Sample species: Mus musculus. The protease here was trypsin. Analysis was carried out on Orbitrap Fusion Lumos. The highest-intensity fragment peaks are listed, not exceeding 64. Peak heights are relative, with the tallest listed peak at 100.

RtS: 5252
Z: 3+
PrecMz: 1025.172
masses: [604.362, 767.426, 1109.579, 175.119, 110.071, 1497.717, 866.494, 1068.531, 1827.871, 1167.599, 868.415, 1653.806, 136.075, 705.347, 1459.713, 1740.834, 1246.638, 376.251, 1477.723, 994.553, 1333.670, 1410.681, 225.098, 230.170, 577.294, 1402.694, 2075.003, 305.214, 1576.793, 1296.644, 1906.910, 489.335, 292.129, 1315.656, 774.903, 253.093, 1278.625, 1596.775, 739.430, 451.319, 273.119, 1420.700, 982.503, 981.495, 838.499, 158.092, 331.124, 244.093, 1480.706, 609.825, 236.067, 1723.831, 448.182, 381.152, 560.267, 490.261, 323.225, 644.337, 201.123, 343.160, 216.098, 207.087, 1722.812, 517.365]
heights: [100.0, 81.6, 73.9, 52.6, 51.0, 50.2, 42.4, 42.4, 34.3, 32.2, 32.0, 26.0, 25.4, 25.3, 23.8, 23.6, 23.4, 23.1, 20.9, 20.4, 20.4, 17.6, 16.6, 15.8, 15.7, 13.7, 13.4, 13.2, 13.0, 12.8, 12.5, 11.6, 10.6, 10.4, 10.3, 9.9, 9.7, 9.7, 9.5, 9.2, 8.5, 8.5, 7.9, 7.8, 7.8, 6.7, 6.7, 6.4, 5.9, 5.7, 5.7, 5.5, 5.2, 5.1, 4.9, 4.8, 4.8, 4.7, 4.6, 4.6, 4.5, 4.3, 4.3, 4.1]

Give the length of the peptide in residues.
25 residues in total.

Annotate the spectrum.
[(175.12, "y1 +R"), (490.26, "y4 +SID"), (577.29, "y5 +S"), (705.35, "y6 +Q"), (868.42, "y7 +Y"), (981.50, "y8 +I"), (1068.53, "y9 +S"), (1167.60, "y10 +V"), (1296.64, "y11 +E"), (1410.68, "y12 +N"), (1497.72, "y13 +S"), (1596.78, "y14 +V"), (1653.81, "y15 +G"), (1740.83, "y16 +S"), (1827.87, "y17 +S"), (376.25, "b1 +[TMTpro]-A"), (489.34, "b2 +L"), (604.36, "b3 +D"), (767.43, "b4 +Y"), (866.49, "b5 +V"), (994.55, "b6 +Q"), (1109.58, "b7 +D"), (1246.64, "b8 +H"), (1333.67, "b9 +S"), (1420.70, "b10 +S"), (1477.72, "b11 +G"), (1576.79, "b12 +V"), (1906.91, "b15 +SNE"), (158.09, "y1-NH3"), (273.12, "y2-NH3"), (560.27, "y5-NH3"), (1278.63, "y11-H2O"), (1315.66, "b9-H2O"), (1402.69, "b10-H2O"), (1459.71, "b11-H2O"), (2075.00, "b17-H2O"), (739.43, "a4"), (838.50, "a5"), (201.12, "int. SI"), (207.09, "int. HS-H2O"), (216.10, "int. QS"), (225.10, "int. HS"), (244.09, "int. QD"), (253.09, "int. DH"), (292.13, "int. YQ"), (331.12, "int. SNE"), (343.16, "int. VQD"), (381.15, "int. QDH"), (110.07, "immonium H"), (136.08, "immonium Y"), (305.21, "whole tag"), (982.50, "y8+i")]

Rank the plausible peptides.
#1 [TMTpro]-ALDYVQDHSSGVSNEVSIYQSSIDR (confidence 0.99)